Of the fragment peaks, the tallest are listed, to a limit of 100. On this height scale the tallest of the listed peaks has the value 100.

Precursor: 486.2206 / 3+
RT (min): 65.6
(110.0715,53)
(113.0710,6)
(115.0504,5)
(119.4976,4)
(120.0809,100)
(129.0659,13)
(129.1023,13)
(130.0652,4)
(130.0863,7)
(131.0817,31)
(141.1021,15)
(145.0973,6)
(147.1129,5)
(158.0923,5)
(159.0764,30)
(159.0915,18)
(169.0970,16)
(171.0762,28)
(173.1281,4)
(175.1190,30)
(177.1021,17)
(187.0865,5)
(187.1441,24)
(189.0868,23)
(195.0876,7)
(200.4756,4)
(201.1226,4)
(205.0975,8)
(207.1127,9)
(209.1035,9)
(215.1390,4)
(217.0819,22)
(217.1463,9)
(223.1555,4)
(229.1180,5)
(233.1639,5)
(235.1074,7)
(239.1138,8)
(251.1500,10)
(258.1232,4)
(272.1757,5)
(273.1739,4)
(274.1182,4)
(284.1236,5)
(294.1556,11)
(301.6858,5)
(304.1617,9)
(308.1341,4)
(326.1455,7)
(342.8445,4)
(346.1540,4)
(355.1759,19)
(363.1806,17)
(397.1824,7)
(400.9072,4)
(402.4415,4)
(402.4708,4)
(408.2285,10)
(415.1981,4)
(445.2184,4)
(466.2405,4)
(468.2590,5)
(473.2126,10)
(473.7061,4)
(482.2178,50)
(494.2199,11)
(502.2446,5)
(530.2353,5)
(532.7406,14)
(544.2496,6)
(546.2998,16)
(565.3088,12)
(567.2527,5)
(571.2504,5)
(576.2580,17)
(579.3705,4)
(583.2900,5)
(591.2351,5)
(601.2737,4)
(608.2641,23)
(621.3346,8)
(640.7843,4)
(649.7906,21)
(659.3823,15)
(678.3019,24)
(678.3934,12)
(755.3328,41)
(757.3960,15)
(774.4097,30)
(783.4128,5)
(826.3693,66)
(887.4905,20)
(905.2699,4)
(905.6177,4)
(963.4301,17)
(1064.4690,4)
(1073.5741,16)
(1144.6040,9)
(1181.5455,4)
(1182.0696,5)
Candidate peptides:
  TGFSTHAFNMGMR, 0.99
Modified residues: none
Chemical formula: C62H93N19O18S2
Intensity explained: 55%
Backbone bonds with an ion: 10 of 12
From protein: Immunoglobulin-like fold (A0A0F7SU24)
Taxon: Phaffia rhodozyma
Order taken from the database: F3-S4, G11-M12
Labelled peaks: 110.07: immonium H, 120.08: immonium F, 131.08: a(2), 158.09: y(1)-NH3, 159.08: b(2), 171.08: int ST-H2O, 175.12: y(1), 177.10: int GF-CO, 189.09: int ST, 205.10: int GF, 207.11: int FS-CO, 209.10: int HA, 235.11: int FS, 239.11: int TH, 308.13: int STH-H2O, 326.15: int STH, 346.15: y(3)-NH3, 363.18: y(3), 397.18: int STHA, 473.21: b(9)-H2O++, 473.71: b(9)-NH3++, 482.22: b(9)++, 494.22: b(5), 532.74: y(9)++, 591.24: y(5)-NH3, 608.26: y(5), 640.78: y(11)-H2O++, 649.79: y(11)++, 678.30: y(12)++, 755.33: y(6), 826.37: y(7), 963.43: b(9), 1064.47: y(9)

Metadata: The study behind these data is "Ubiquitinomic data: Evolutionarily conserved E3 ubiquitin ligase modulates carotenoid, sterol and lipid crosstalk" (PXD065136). Organism of origin: Phaffia rhodozyma. Conditions of this sample: strain: CBS 6938; genotype: wild type; material: cells; time: 12 h culture; extract: K-ε-GG ubiquitin remnant peptide enrichment. Proteolysis was carried out with trypsin. Instrument: Q Exactive HF-X, HCD.